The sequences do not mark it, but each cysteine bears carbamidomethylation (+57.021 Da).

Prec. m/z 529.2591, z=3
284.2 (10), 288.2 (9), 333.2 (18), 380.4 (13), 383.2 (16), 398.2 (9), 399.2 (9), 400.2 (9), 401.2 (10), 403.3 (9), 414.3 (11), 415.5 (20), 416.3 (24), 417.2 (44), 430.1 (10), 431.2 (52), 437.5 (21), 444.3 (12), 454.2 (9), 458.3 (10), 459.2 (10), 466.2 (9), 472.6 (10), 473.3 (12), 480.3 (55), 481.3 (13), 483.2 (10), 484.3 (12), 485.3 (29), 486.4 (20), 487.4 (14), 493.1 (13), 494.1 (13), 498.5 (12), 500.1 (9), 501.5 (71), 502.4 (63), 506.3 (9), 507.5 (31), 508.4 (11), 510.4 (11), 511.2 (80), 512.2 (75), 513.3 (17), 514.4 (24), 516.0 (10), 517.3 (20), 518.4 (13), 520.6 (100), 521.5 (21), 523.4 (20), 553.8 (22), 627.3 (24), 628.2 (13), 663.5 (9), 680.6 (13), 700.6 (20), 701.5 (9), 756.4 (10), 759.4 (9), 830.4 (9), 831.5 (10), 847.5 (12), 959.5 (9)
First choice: (+26.02)-HHPDVFAEFFSAR
Conf.: 0.35
Close rivals: none close
Precursor neutral mass: 1584.755 Da
Marked peaks: 333.2 y3, 756.4 y6, 414.3 y7²⁺, 398.2 b3, 759.4 b6, 380.4 b6²⁺, 830.4 b7, 959.5 b8, 553.8 b9²⁺, 480.3 y4 or b8²⁺, 627.3 y5 or b10²⁺, 523.4 parent-H2O³⁺

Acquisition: Instrument: Orbitrap Fusion ETD, CID. Fragment m/z values are accurate only to about 0.5. The sample consists of synthetic peptides.